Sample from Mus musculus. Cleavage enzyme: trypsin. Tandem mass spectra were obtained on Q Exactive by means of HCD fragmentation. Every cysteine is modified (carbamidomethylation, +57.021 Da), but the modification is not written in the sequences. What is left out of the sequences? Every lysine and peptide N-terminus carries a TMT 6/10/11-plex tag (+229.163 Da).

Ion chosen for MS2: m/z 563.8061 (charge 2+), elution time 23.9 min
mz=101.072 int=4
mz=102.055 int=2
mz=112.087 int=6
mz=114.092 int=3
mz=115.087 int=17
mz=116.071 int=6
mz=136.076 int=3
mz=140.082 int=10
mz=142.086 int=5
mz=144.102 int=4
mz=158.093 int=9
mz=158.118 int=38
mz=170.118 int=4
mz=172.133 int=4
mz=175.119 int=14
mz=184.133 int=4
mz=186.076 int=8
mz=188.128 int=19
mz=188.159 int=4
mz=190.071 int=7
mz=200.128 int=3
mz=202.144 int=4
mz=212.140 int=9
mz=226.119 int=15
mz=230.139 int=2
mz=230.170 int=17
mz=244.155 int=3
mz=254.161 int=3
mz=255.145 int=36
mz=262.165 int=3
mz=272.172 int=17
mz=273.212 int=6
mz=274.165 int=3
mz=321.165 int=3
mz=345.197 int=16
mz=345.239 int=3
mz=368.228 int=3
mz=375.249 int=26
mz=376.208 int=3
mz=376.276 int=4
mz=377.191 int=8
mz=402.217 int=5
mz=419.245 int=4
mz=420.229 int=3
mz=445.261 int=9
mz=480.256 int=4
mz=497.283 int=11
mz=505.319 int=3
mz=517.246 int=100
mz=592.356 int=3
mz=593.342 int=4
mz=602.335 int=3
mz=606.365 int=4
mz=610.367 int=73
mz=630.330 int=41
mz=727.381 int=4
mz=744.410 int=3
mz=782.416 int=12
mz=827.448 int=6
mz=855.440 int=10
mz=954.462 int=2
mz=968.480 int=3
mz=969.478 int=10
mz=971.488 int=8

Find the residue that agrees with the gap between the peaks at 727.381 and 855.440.
The difference is 128.059, which corresponds to glutamine (Q), residue mass 128.059.

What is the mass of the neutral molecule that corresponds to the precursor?
1125.598 Da, from (m/z − 1.00728) × 2.

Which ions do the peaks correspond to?
mz,ion
517.246,b(3)
610.367,y(5)
630.330,b(4)
255.145,y(2)-NH3
230.170,whole tag
272.172,y(2)
345.197,b(1)
226.119,int. PQ
175.119,y(1)
782.416,y(7)
497.283,y(4)
855.440,b(6)
158.093,y(1)-NH3
112.087,Imm-R-NH3
827.448,a(6)
402.217,b(2)
101.072,Imm-Q
727.381,b(5)
480.256,y(4)-NH3
593.342,y(5)-NH3
602.335,a(4)
254.161,y(2)-H2O

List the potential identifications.
DGDLPQPR
Reliability: confident

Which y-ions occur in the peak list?
y1, y2, y4, y5 and y7.

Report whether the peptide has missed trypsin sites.
None were missed.

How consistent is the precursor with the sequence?
The calculated m/z equals 563.8063; accordingly, the error equals -0.4 ppm.

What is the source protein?
Trophoblast glycoprotein-like (Tpbgl, Q8C013), residues 223 to 230.